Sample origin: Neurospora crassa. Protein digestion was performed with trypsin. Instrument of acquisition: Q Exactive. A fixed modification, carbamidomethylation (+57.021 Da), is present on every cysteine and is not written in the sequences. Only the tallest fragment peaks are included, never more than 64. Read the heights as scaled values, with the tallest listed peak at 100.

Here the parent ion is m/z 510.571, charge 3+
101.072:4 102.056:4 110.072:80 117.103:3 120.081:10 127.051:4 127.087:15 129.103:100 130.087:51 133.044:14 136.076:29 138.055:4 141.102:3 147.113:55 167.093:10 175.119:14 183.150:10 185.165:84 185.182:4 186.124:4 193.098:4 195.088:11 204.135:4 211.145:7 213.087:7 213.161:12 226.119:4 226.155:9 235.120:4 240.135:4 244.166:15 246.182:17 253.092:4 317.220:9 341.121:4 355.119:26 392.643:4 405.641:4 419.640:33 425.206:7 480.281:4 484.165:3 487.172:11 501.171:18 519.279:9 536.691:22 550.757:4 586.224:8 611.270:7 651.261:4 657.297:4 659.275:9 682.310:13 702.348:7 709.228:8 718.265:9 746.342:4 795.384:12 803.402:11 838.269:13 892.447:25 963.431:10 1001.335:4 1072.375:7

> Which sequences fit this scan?
LVCGHCGHEYAVK (almost certain)

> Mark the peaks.
102.056 [E immonium] | 110.072 [H immonium] | 129.103 [y1-H2O] | 130.087 [y1-NH3] | 133.044 [C(cam) immonium] | 136.076 [Y immonium] | 147.113 [y1] | 167.093 [int. GH-CO] | 185.165 [a2] | 195.088 [int. GH] | 213.161 [b2] | 246.182 [y2] | 317.220 [y3] | 355.119 [int. CGH] | 480.281 [y4] | 484.165 [int. CGHE] | 550.757 [y9^2+] | 659.275 [y11^2+] | 803.402 [y7] | 963.431 [y8]

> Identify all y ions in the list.
y1, y2, y3, y4, y7, y8, y9 and y11.